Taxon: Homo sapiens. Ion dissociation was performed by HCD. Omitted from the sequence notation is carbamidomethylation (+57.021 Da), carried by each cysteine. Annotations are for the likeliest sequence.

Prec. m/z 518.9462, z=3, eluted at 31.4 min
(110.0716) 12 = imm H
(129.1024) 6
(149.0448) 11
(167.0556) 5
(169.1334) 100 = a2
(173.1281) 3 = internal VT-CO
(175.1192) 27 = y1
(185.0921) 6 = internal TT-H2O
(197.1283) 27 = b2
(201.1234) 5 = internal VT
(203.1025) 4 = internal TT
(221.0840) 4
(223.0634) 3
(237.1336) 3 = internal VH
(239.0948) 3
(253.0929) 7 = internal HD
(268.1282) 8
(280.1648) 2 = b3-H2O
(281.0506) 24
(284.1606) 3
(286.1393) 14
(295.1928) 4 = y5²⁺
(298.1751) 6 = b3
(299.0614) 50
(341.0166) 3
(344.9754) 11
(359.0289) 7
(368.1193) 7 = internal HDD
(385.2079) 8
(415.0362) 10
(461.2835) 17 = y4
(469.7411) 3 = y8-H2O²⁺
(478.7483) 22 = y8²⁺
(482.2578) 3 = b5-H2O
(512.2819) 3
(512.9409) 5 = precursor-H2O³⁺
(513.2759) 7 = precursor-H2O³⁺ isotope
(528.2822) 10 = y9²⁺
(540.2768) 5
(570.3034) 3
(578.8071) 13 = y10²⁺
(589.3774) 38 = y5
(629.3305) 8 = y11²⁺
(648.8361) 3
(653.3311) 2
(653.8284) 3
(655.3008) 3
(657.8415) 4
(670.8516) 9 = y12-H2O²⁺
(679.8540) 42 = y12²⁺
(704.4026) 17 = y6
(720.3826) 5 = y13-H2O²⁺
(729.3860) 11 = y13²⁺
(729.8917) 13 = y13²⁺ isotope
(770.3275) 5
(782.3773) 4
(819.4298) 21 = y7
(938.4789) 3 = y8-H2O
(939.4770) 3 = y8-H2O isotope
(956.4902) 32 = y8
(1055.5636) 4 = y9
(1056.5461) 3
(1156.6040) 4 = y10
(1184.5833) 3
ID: PVTTTVHDDKGTKR
Reliability: 99%
Other contenders: none close
Modifications: none; Molecular formula: C65H111N21O23; Calculated mass: 1553.8162 Da; Precursor mass error: +0.4 ppm; Intensity explained: 70%; Backbone bonds with an ion: 11 of 13; Protein: 3-ketoacyl-CoA thiolase, peroxisomal (ACAA1, P09110); Position in protein: 225-238; Taxon: Homo sapiens; Precursor neutral mass: 1553.817 Da; Stretches of unproven order: G11-K13